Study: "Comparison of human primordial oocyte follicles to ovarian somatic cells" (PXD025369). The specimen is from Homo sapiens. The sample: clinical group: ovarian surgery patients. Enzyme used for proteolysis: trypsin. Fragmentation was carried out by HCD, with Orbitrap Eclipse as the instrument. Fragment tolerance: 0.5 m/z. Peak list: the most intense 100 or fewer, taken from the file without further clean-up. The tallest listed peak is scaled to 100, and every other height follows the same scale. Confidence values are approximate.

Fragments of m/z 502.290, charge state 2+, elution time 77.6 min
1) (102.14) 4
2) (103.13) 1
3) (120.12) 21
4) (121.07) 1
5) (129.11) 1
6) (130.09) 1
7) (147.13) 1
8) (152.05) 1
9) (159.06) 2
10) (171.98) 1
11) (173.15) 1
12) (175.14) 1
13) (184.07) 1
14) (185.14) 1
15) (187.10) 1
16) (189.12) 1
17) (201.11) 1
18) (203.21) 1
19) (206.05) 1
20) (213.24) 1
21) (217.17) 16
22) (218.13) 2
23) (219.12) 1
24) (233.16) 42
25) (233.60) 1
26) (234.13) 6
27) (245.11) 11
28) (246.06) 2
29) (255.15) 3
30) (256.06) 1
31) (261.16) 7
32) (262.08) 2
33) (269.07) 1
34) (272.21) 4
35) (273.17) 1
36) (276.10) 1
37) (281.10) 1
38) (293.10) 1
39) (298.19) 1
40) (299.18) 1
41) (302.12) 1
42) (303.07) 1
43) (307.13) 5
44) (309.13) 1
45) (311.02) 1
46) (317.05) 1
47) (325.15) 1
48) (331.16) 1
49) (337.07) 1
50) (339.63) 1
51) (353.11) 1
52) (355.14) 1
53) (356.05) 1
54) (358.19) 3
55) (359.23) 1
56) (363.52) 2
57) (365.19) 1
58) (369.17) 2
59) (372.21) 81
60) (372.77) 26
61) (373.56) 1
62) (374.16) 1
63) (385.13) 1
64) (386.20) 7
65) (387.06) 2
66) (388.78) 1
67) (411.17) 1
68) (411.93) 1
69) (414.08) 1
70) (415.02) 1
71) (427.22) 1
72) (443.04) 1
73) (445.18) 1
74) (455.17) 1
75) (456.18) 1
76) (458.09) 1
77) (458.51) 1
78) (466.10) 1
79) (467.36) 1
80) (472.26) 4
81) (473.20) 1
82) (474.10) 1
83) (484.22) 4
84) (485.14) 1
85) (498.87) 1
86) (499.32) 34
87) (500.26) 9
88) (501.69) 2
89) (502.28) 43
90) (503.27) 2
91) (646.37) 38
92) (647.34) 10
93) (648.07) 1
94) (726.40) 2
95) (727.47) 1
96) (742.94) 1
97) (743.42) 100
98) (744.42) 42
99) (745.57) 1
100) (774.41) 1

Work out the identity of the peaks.
272.21: y2
386.20: y3
499.32: y4
646.37: y5
743.42: y6
372.21: y6 2+
261.16: b2
358.19: b3
255.15: y2-NH3
726.40: y6-NH3
233.16: a2
359.23: b3 isotope
387.06: y3 isotope
500.26: y4 isotope
647.34: y5 isotope
727.47: y6-NH3 isotope
744.42: y6 isotope

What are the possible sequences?
1) FIPFLNPR, 99%

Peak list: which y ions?
y2, y3, y4, y5 and y6.

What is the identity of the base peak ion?
That's y6 at m/z 743.42, in other words the last 6 residues (PFLNPR), charge 1+.